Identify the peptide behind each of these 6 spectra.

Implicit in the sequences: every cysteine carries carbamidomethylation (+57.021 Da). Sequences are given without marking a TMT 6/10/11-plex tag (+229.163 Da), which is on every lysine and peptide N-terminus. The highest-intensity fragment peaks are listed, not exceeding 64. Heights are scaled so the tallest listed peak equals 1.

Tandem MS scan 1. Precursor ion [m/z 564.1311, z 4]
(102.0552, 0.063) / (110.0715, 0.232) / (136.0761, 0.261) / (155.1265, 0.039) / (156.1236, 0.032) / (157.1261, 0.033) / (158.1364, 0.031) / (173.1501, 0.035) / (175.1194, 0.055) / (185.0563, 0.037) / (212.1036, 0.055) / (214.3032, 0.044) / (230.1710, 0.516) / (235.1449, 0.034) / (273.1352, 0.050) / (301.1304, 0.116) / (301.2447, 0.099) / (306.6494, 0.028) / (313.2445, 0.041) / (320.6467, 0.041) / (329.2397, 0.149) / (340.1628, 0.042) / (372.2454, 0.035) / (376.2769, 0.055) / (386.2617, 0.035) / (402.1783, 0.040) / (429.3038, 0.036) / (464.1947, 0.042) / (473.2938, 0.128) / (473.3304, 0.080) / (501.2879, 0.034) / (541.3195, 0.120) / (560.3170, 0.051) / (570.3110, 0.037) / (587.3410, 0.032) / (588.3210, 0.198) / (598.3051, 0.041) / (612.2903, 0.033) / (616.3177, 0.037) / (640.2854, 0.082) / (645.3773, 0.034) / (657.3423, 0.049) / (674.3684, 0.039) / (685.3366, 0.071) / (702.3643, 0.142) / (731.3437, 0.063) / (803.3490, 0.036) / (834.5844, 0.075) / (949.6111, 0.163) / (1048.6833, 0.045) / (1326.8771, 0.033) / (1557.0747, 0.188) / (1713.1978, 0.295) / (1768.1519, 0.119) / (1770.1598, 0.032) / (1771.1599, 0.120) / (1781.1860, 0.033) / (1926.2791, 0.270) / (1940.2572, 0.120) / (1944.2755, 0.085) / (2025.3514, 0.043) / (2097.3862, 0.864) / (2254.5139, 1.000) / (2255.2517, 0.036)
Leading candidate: VPDAKKPKPK
Assignment confidence: 90%
Close rivals: n/a
Modified residues: only the fixed ones
Elemental formula: C91[13C]20H190N19[15N]5O23
Explained intensity: 19%
Source protein: Chromodomain-helicase-DNA-binding protein 4 (CHD4, Q14839)
Taxon: Homo sapiens
Fragment annotation:
230.1710 → tag ion
301.2447 → a(1)
329.2397 → b(1)
376.2769 → y(1)
473.3304 → y(2)
541.3195 → b(3)
1326.8771 → b(6)
1713.1978 → y(7)
1781.1860 → b(8)

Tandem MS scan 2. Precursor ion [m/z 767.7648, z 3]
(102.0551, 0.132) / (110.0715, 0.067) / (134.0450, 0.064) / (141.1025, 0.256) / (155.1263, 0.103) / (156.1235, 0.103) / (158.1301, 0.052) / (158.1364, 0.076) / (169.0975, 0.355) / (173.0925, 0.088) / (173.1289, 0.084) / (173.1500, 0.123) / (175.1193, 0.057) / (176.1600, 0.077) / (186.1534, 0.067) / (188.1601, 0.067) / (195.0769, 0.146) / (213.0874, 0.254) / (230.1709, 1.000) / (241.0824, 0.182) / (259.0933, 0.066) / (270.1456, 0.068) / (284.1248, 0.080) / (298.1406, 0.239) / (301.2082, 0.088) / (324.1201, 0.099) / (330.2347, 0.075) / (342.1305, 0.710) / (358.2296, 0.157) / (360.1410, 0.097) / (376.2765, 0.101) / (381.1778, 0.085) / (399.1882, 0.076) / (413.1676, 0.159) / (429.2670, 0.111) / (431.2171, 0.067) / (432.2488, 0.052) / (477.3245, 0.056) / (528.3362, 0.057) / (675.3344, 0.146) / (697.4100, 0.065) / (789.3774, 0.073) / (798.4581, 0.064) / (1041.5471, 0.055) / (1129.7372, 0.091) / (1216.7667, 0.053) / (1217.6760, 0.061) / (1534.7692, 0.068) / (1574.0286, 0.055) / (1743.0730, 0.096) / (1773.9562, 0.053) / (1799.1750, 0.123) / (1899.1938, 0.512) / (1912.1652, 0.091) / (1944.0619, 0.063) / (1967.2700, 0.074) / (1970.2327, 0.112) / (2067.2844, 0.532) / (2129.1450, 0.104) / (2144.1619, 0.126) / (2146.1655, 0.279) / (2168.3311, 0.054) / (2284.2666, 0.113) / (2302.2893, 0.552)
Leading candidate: QAVNNFKNETGYTK
Assignment confidence: 90%
Close rivals: n/a
Modified residues: only the fixed ones
Elemental formula: C94[13C]12H168N23[15N]3O30
Explained intensity: 21%
Source protein: E3 ubiquitin-protein ligase RBBP6 (RBBP6, Q7Z6E9)
Taxon: Homo sapiens
Fragment annotation:
102.0551 → E immonium
230.1709 → tag ion
330.2347 → a(1)
358.2296 → b(1)
376.2765 → y(1)
429.2670 → b(2)
477.3245 → y(2)
528.3362 → b(3)
697.4100 → y(4)
798.4581 → y(5)
1041.5471 → y(7)
1773.9562 → y(11)
1944.0619 → y(13)

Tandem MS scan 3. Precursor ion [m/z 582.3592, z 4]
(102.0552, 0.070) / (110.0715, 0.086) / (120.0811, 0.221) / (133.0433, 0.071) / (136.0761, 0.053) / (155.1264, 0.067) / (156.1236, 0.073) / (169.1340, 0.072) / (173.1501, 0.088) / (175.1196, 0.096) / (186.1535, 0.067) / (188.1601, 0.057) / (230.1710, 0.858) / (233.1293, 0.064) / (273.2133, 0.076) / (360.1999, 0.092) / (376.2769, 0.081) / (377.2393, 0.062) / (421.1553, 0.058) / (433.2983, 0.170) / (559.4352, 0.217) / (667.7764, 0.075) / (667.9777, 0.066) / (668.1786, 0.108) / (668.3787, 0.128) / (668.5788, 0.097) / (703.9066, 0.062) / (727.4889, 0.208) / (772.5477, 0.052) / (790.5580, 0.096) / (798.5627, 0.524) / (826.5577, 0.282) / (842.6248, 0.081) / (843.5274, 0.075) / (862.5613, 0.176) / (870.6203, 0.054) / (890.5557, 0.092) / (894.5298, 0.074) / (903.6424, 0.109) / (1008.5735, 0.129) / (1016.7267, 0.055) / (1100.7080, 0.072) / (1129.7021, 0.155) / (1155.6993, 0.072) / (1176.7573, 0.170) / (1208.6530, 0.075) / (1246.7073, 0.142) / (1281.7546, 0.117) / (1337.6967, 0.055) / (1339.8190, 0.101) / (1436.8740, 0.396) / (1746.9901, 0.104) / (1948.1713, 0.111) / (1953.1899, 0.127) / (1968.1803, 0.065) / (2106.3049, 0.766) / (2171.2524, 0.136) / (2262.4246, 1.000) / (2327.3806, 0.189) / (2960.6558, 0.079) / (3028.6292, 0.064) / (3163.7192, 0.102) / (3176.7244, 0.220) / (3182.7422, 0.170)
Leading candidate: KM(ox)GVPYCIIKGK
Assignment confidence: 99%
Close rivals: n/a
Modified residues: oxidation on M2
Elemental formula: C95[13C]16H188N20[15N]4O24S2
Explained intensity: 34%
Source protein: Large ribosomal subunit protein eL8 (RPL7A, P62424)
Taxon: Homo sapiens
Fragment annotation:
133.0433 → C(cam) immonium
136.0761 → Y immonium
230.1710 → tag ion
376.2769 → y(1)
433.2983 → y(2)
559.4352 → a(1)
727.4889 → b(3)-CH4SO
772.5477 → y(3)-H2O
790.5580 → y(3)
826.5577 → b(4)-CH4SO
862.5613 → a(4)
890.5557 → b(4)
903.6424 → y(4)
1016.7267 → y(5)
1176.7573 → y(6)
1246.7073 → b(7)-CH4SO
1339.8190 → y(7)
1436.8740 → y(8)

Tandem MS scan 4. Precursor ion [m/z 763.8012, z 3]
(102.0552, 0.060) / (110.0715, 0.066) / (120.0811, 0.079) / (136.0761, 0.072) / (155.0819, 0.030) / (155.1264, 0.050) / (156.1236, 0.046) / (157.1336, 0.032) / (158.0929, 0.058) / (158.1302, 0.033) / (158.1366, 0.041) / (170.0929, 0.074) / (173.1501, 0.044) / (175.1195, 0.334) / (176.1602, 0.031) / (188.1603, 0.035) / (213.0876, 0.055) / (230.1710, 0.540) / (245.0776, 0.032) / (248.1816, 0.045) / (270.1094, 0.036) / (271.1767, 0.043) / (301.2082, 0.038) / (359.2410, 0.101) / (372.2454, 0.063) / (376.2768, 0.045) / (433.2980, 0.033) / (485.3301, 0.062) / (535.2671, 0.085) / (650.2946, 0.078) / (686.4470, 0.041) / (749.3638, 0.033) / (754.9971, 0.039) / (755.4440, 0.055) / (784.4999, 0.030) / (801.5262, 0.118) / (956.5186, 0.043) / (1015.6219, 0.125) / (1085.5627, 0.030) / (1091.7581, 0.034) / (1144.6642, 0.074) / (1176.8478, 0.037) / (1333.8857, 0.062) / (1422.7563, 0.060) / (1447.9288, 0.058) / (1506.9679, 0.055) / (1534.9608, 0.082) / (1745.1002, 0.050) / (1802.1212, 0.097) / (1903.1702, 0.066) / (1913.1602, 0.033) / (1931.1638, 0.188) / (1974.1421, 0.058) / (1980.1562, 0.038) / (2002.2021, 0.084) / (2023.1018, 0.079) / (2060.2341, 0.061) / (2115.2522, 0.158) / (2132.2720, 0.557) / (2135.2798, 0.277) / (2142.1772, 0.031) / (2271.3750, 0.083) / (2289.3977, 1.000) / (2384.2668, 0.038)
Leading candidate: FKKLENSPLGEALR
Assignment confidence: 99%
Close rivals: n/a
Modified residues: only the fixed ones
Elemental formula: C96[13C]12H180N23[15N]3O27
Explained intensity: 51%
Source protein: OCIA domain-containing protein 1 (OCIAD1, Q9NX40)
Taxon: Homo sapiens
Fragment annotation:
102.0552 → E immonium
120.0811 → F immonium
158.0929 → y(1)-NH3
175.1195 → y(1)
230.1710 → tag ion
271.1767 → y(2)-NH3
359.2410 → y(3)
755.4440 → y(7)
956.5186 → y(9)
1085.5627 → y(10)
1091.7581 → b(3)
1333.8857 → b(5)
1447.9288 → b(6)
1506.9679 → a(7)
1534.9608 → b(7)
1745.1002 → b(9)
1802.1212 → b(10)
1903.1702 → a(11)
1913.1602 → y(13)
1931.1638 → b(11)
2002.2021 → b(12)
2289.3977 → p

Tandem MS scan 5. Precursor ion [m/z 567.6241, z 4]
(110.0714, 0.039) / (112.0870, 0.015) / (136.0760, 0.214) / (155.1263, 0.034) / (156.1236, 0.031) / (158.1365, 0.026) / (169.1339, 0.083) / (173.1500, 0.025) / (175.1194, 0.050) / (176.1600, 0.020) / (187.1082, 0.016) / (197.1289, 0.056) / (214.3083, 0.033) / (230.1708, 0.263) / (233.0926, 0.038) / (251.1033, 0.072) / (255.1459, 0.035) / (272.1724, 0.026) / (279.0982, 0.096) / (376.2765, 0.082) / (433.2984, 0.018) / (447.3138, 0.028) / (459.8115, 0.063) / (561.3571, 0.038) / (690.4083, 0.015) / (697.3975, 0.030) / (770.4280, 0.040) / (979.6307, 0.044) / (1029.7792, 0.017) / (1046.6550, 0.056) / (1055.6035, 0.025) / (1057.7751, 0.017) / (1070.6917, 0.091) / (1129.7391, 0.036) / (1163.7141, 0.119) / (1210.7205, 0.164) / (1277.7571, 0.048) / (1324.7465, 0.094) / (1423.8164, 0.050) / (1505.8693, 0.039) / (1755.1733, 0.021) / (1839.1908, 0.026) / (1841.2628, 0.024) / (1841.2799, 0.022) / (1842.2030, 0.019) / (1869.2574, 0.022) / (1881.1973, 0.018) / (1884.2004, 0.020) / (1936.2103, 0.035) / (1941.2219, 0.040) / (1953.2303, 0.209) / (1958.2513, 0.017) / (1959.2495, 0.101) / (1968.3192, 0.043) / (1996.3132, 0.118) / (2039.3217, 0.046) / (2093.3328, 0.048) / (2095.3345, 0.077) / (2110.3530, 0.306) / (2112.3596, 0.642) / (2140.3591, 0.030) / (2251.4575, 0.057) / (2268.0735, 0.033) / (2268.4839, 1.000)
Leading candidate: LKKPEKNLQPR
Assignment confidence: 90%
Close rivals: n/a
Modified residues: only the fixed ones
Elemental formula: C92[13C]16H187N23[15N]4O24
Explained intensity: 15%
Source protein: PHD finger protein 3 (PHF3, Q92576)
Taxon: Homo sapiens
Fragment annotation:
112.0870 → R-NH3 immonium
175.1194 → y(1)
230.1708 → tag ion
255.1459 → y(2)-NH3
272.1724 → y(2)
1029.7792 → a(3)
1057.7751 → b(3)
1210.7205 → y(8)
1755.1733 → b(7)
1968.3192 → a(9)
1996.3132 → b(9)

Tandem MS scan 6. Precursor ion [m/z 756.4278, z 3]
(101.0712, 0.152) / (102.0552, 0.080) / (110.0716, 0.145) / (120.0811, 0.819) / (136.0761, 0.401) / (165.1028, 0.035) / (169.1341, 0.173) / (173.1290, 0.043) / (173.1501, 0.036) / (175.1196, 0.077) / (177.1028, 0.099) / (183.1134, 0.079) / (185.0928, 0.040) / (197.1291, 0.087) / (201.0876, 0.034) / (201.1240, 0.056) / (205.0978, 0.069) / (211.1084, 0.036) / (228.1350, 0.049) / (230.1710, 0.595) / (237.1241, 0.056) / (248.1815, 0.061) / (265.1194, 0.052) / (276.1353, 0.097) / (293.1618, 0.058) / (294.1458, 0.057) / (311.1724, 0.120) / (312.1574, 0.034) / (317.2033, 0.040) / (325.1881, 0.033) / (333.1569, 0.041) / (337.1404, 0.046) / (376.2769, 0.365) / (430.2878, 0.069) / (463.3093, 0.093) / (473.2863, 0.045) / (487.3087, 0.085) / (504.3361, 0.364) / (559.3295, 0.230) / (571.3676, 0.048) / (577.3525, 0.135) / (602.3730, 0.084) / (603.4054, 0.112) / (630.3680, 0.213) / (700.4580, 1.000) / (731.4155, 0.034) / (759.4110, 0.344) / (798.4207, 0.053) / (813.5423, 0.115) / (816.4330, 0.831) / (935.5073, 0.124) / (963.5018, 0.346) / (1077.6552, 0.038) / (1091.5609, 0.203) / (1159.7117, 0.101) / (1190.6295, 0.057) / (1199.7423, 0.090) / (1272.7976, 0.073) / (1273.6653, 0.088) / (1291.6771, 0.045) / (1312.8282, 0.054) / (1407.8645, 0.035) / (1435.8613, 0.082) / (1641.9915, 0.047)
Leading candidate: SLEAEGFQVTYLPVQK
Assignment confidence: 99%
Close rivals: n/a
Modified residues: only the fixed ones
Elemental formula: C99[13C]8H169N21[15N]2O30
Explained intensity: 84%
Source protein: Cysteine desulfurase (NFS1, Q9Y697)
Taxon: Homo sapiens
Fragment annotation:
101.0712 → Q immonium
102.0552 → E immonium
120.0811 → F immonium
136.0761 → Y immonium
169.1341 → int PV-CO
173.1290 → int VT-CO
177.1028 → int GF-CO
183.1134 → int VT-H2O
197.1291 → int PV
201.0876 → int EA
201.1240 → int VT
205.0978 → int GF
228.1350 → int QV
230.1710 → tag ion
237.1241 → int TY-CO
265.1194 → int TY
276.1353 → int FQ
317.2033 → b(1)
325.1881 → int PVQ
333.1569 → int GFQ
376.2769 → y(1)
430.2878 → b(2)
487.3087 → y(2)-NH3
504.3361 → y(2)
559.3295 → b(3)
602.3730 → a(4)
603.4054 → y(3)
630.3680 → b(4)
700.4580 → y(4)
731.4155 → a(5)
759.4110 → b(5)
798.4207 → b(6)-H2O
813.5423 → y(5)
816.4330 → b(6)
935.5073 → a(7)
963.5018 → b(7)
1077.6552 → y(7)
1091.5609 → b(8)
1190.6295 → b(9)
1273.6653 → b(10)-H2O
1291.6771 → b(10)

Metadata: Material from Homo sapiens was analysed. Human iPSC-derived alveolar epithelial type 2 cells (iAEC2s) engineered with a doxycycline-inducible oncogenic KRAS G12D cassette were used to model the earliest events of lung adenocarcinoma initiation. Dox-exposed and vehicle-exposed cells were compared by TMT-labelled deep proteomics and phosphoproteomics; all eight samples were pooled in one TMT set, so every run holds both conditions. Enzyme: trypsin. MS used: Q Exactive HF-X. Charge deconvolution was applied to those fragments whose charge was readable.